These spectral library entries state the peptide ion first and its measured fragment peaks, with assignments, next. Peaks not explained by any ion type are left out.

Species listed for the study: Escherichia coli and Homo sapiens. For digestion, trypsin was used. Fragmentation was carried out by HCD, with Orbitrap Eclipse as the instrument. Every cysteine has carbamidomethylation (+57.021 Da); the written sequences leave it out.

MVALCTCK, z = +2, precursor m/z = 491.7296
(84.081 310) [immonium K-NH3]
(86.096 271) [immonium L/I]
(104.053 269) [immonium M]
(129.102 419) [y1-H2O+]
(130.086 99) [y1-NH3+]
(133.043 62) [immonium C(cam)]
(147.113 155) [y1+]
(171.113 45) [VA internal]
(203.121 999) [a2+]
(231.116 262) [b2+]
(262.086 42) [CT internal]
(302.153 80) [b3+]
(307.144 151) [y2+]
(345.160 34) [ALC internal]
(408.191 159) [y3+]
(568.222 245) [y4+]
(681.306 165) [y5+]
(752.342 785) [y6+]
(851.410 132) [y7+]
Conf.: 99%